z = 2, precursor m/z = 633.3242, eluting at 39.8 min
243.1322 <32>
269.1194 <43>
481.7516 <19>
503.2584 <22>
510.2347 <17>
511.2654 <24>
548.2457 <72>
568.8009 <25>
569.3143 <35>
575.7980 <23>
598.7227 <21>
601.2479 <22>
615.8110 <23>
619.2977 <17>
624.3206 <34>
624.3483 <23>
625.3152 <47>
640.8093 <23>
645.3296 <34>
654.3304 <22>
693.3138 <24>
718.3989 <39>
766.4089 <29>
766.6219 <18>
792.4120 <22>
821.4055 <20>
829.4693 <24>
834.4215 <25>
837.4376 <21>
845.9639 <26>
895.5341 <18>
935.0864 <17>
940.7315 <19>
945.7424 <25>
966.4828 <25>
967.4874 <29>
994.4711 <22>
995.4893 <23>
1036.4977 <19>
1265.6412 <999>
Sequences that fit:
  ERFDLWFPR 0.90
Modifications: none
Precursor mass error: -1.1 ppm
Protein: DUF2891 domain-containing protein (CCNA_01256, A0A0H3C6W9)
Position in protein: 229-237
Taxon: Caulobacter vibrioides
Neutral mass: 1264.634 Da
Stretches of unproven order: R2-D4, L5-F7, P8-R9
Peaks accounted for: 718.3989 = y5; 568.8009 = y8++; 548.2457 = b4; 994.4711 = b7; 481.7516 = y7-H2O++; 269.1194 = b2-NH3; 966.4828 = a7; 624.3206 = prec-H2O++; 1265.6412 = prec; 967.4874 = a7 M+1

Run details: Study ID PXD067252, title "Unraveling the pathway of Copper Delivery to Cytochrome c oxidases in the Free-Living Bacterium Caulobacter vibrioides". Species: Caulobacter vibrioides NA1000. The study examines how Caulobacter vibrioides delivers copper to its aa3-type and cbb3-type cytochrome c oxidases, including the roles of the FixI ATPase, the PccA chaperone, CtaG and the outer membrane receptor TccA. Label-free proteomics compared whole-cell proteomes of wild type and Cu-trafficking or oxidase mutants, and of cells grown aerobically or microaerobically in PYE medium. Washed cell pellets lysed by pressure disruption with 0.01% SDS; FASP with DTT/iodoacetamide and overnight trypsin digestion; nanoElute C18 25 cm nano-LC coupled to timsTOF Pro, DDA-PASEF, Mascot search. Protein cleavage by trypsin. The mass spectrometer used for acquisition was timsTOF Pro.